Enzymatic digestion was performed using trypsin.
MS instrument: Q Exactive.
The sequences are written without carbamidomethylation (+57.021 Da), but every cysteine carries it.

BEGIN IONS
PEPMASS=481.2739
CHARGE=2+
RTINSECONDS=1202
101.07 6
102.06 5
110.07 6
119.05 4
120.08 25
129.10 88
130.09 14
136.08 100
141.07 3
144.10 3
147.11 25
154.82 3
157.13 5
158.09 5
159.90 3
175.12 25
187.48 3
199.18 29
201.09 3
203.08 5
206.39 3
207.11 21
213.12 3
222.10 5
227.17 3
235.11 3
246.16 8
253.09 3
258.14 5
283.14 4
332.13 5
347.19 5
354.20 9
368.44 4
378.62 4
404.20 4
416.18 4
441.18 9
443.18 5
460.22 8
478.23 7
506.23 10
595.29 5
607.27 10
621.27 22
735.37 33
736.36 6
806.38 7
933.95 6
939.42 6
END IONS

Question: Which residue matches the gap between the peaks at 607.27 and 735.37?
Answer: The gap is 128.10, which matches lysine (K), residue mass 128.09.

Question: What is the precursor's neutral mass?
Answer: That works out to 960.533 Da: (m/z − 1.00728) × 2.

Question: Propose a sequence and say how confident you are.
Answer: IIKEMAEK (confidence 0.99)

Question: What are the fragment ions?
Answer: 147.11 is y(1) +K, 347.19 is y(3) +AE, 478.23 is y(4) +M, 607.27 is y(5) +E, 735.37 is y(6) +K, 227.17 is b(2) +II, 129.10 is y(1)-18, 130.09 is y(1)-17, 258.14 is y(2)-18, 460.22 is y(4)-18, 199.18 is a(2), 332.13 is internal EMA, 102.06 is E immonium

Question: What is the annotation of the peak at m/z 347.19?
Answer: The ion at m/z 347.19 is y(3), corresponding to the last 3 residues (AEK), charge 1+.

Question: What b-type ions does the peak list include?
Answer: b2.

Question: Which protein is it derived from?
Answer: Cytidylate kinase-like family protein (TPHV1_190048, A0A0B7GXU6, Treponema phagedenis), residues 117 to 124 (not unique: other genes encoding it, 1).